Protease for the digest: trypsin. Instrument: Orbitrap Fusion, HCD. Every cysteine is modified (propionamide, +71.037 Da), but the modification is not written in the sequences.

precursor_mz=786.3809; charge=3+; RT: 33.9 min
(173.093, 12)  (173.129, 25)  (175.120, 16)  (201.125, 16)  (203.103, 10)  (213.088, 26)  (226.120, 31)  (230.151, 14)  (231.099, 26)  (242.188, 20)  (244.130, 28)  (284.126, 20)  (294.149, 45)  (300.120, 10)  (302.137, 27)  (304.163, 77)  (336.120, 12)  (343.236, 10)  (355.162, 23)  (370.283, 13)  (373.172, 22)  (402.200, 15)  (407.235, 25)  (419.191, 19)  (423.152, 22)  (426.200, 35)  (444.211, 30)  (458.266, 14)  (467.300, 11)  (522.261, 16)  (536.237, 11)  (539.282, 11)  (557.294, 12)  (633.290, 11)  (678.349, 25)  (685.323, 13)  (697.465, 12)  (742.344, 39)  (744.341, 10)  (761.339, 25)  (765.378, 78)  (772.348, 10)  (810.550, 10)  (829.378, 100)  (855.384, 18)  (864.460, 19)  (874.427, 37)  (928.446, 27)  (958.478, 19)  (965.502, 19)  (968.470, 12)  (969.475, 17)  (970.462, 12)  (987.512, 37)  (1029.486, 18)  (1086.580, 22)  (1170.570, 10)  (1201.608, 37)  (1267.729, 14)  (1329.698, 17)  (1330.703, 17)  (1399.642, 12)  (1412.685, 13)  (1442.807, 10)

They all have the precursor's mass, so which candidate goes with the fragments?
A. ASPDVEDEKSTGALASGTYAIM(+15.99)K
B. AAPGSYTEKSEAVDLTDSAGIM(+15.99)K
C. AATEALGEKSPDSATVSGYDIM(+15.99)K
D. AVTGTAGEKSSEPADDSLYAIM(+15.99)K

The answer is C.

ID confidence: confident, 99%
Labelled peaks: 226.120 b3-H2O; 230.151 y2-CH4SO; 244.130 b3; 284.126 int(ATE-H2O); 294.149 y2; 300.120 int(SPD); 302.137 int(ATE); 336.120 int(GYD); 343.236 y3-CH4SO; 355.162 b4-H2O; 373.172 b4; 402.200 int(GEKS); 407.235 y3; 423.152 int(SGYD); 426.200 b5-H2O; 444.211 b5; 522.261 y4; 539.282 b6-H2O; 557.294 b6; 678.349 y6-CH4SO; 685.323 y5; 742.344 y6; 765.378 y7-CH4SO; 829.378 y7; 928.446 y8; 958.478 b10; 965.502 y9-CH4SO; 1029.486 y9; 1170.570 b12; 1399.642 y13